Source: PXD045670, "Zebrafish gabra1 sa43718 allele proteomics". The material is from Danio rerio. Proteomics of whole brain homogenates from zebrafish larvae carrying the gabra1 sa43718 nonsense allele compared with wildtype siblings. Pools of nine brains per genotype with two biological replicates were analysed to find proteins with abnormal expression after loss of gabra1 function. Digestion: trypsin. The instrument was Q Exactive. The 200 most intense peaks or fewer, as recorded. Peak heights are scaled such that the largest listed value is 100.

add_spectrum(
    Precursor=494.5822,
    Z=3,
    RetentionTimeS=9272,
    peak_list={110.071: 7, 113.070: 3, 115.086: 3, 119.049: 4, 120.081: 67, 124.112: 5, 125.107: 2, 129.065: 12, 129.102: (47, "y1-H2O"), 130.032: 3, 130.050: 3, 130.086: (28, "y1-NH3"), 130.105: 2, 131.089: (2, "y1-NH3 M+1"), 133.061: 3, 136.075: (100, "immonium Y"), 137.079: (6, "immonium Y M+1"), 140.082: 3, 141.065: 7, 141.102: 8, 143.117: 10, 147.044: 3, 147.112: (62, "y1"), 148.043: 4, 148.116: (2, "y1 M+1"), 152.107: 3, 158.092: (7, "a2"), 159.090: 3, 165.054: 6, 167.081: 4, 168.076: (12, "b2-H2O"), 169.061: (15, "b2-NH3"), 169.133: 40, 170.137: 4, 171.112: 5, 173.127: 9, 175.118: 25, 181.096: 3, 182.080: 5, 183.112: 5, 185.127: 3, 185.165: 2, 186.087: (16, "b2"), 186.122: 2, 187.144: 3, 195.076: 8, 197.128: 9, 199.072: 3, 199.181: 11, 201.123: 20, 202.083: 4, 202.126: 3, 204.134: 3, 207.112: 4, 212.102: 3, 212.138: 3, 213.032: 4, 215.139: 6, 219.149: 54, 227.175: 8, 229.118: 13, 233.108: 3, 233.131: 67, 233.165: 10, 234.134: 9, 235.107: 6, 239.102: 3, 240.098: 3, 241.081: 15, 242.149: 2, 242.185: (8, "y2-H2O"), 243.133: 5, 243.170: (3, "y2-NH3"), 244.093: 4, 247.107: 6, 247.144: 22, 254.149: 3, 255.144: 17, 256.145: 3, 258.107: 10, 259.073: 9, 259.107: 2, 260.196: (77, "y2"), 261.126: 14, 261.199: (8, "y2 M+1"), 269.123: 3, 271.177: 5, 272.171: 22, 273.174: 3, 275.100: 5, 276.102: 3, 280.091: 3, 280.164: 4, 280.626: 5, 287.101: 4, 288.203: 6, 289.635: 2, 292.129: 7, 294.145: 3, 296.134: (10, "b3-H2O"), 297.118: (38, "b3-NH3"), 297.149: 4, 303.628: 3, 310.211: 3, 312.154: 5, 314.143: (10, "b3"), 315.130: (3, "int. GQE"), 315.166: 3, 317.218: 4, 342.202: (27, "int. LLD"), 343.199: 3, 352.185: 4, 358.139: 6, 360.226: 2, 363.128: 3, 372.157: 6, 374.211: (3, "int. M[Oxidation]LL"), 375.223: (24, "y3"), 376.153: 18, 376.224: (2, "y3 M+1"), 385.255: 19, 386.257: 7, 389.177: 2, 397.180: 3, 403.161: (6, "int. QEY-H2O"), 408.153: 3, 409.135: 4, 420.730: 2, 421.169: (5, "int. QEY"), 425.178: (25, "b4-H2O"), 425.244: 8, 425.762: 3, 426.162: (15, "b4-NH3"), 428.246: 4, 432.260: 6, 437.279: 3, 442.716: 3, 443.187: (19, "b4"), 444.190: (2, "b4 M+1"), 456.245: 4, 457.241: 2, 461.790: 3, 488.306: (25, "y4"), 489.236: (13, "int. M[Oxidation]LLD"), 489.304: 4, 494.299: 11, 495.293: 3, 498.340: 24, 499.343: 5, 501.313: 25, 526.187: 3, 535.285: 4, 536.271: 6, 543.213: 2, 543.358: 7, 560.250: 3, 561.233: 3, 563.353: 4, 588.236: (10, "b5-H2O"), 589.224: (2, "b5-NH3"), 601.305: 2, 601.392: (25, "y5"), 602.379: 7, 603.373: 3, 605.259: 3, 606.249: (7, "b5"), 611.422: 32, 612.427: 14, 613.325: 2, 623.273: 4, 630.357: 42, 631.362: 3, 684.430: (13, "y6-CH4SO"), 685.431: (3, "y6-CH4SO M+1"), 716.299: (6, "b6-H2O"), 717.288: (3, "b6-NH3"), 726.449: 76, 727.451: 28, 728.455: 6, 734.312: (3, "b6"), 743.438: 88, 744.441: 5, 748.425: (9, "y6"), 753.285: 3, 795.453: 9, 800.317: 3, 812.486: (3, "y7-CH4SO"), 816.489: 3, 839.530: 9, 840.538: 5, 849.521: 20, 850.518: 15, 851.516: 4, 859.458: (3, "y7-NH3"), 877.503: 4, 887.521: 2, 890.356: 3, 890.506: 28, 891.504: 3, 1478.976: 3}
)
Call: QGQEYQM[Oxidation]LLDIK
Match confidence: very high, 99%
Mods: oxidation on M7; Chemical formula: C64H104N16O22S; Theoretical neutral mass: 1480.7232 Da; Mass error: +1.1 ppm; Intensity explained: 34%; Neutral mass: 1480.725 Da; Residues whose order the peaks leave open: Q1-G2